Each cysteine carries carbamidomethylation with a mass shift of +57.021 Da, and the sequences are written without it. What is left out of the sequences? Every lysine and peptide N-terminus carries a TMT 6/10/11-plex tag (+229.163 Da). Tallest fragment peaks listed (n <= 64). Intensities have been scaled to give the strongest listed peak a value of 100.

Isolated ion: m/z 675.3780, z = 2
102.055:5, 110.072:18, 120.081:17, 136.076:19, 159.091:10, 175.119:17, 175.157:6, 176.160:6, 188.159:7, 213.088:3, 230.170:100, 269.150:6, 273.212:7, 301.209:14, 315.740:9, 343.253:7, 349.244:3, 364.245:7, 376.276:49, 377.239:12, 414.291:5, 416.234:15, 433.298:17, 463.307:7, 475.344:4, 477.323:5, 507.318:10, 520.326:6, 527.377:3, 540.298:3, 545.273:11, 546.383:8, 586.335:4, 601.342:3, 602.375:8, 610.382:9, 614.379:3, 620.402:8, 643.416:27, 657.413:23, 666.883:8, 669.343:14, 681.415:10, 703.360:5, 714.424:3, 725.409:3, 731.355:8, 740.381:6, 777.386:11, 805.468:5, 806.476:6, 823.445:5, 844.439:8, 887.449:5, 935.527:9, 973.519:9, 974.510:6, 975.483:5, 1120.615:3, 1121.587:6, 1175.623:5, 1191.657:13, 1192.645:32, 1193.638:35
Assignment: FYEAFSK (prob. 99%)
Modified residues: only the fixed ones
Calculated mass: 1348.7433 Da
Precursor error: -1.4 ppm
Matched intensity: 37%
Neutral mass: 1348.741 Da
Order not shown by the fragments: none
Peak annotations:
- y1, 376.28
- y2, 463.31
- y3, 610.38
- y4, 681.42
- y6, 973.52
- b1, 377.24
- b2, 540.30
- b3, 669.34
- b4, 740.38
- b5, 887.45
- a1, 349.24
- Imm-E, 102.06
- Imm-F, 120.08
- Imm-Y, 136.08
- whole tag, 230.17

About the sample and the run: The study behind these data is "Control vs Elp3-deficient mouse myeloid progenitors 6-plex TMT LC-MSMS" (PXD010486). organism=Mus musculus. Conditions of this sample: material: bone marrow myeloid progenitor cells (Lineage- Sca1- Kit+); genotypes mixed: control (Elp3 floxed) and Elp3-deficient (Elp3 floxed vav-iCre), 3 each. The sample was digested using trypsin. Source instrument: Q Exactive.